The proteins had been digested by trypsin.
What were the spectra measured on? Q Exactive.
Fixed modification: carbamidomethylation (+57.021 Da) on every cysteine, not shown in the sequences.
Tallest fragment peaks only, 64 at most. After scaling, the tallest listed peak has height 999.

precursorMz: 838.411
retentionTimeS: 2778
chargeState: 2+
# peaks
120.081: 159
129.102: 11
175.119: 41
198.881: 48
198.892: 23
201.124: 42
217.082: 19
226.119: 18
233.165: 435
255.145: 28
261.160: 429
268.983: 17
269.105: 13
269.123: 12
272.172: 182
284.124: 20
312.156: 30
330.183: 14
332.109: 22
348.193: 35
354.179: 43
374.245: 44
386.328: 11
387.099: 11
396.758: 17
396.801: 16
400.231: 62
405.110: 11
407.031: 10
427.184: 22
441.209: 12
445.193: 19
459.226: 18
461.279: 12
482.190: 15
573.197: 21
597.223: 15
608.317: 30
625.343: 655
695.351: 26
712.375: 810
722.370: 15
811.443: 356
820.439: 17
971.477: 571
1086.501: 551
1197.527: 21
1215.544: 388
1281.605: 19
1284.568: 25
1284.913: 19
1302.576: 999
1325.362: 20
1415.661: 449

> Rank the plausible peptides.
IFLSEDCVSPQQPR - 99%

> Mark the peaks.
F immonium: 120.081
y1: 175.119
int. LS: 201.124
int. SE: 217.082
int. PQ: 226.119
a2: 233.165
y2-17: 255.145
b2: 261.160
y2: 272.172
int. FLS-18: 330.183
int. SED: 332.109
int. FLS: 348.193
int. PQQ: 354.179
b3: 374.245
int. EDC-18: 387.099
y3: 400.231
int. EDC: 405.110
int. SPQQ: 441.209
int. LSED: 445.193
b4: 461.279
y5-17: 608.317
y5: 625.343
y6-17: 695.351
y6: 712.375
y7: 811.443
y8: 971.477
y9: 1086.501
y10-18: 1197.527
y10: 1215.544
y11-18: 1284.568
y11: 1302.576
y12: 1415.661